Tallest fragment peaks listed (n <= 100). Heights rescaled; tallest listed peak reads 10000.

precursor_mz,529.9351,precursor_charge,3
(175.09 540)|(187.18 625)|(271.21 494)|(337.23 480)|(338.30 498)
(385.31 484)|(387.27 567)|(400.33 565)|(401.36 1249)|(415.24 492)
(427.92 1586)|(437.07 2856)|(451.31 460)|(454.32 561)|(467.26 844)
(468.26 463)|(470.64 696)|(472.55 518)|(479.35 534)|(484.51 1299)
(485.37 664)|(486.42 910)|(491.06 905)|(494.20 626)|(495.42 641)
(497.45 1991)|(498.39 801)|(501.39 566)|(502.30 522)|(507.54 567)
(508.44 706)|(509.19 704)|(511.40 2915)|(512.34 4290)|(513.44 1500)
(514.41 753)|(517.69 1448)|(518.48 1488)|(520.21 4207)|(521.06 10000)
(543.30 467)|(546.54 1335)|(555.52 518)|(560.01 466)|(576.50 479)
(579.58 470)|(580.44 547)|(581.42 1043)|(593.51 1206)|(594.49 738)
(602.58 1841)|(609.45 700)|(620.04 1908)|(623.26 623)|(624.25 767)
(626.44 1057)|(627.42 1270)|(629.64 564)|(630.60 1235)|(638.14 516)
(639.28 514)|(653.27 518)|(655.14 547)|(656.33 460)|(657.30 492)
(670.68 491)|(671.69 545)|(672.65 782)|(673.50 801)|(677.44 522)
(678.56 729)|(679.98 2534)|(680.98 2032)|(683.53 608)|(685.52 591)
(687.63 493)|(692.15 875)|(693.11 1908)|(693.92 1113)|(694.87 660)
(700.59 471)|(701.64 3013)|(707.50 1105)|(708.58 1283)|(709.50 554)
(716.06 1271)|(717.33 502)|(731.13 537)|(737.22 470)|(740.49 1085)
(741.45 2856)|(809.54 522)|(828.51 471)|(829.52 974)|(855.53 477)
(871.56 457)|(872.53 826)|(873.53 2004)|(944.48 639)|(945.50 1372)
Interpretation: TALVFGQMNEPPGAR - 99%
Calculated mass: 1586.7875 Da
Mass error: -2.5 ppm
Share of listed intensity explained: 16%
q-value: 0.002
Protein match: ATP synthase subunit beta (atpD, Q180W5)
Location: 205-219
Species: Clostridioides difficile
Order taken from the database: T1-A2, L3-V4, F5-Q7, P12-A14
Annotated peaks: y1 at 175.09, b4 at 385.31, y4 at 400.33, y5 at 497.45, y5 iso1 at 498.39, y10-H2O^2 or y10-NH3^2 at 520.21, b10^2 at 546.54, y11^2 at 602.58, y6 at 626.44, b14^2 at 707.50, y13^2 at 708.58, b7 at 717.33, y7 at 740.49

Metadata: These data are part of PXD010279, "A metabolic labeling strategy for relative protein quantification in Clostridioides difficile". Species: Clostridioides difficile 630. Conditions of this sample: strain: 630Δerm; material: cells; extract: cytosolic protein fraction; medium: brain heart infusion (BHI) complex medium; time: late exponential phase; internal standard: 15N-labelled cells grown on 15N-CDCM. Proteolytic enzyme: trypsin. Peptides were fragmented with CID and the spectra were recorded on LTQ Orbitrap Velos. Fragment m/z values are accurate only to about 0.5.